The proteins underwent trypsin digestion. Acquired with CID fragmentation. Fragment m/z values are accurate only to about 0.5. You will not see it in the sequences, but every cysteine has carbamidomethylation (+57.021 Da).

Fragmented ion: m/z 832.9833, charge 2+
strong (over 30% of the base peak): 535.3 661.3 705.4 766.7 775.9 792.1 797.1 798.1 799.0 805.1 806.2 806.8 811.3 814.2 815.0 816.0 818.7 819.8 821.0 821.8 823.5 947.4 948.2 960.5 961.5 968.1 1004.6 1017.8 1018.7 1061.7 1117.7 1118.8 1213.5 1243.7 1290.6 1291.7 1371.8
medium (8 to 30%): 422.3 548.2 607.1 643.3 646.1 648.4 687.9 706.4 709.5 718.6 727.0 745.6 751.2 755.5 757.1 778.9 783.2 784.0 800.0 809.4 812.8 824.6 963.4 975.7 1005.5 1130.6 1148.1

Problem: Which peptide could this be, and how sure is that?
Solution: LAVTYLGELGLLQFK - 0.99

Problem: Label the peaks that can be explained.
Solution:
705.4 y6
1004.6 y9
818.7 y7
1117.7 y10
661.3 b6
819.8 y7 isotope
1371.8 b13
1118.8 y10 isotope
947.4 y8
960.5 b9
535.3 y4
1243.7 b12
548.2 b5
422.3 y3
1005.5 y9 isotope
718.6 b7
1130.6 b11
706.4 y6 isotope
648.4 y5
643.3 b6-H2O

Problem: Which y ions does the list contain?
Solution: y3, y4, y5, y6, y7, y8, y9 and y10.

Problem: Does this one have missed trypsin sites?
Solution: None were missed.

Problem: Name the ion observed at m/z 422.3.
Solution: Assignment for m/z 422.3: y3, i.e. the last 3 residues (QFK), charge 1+.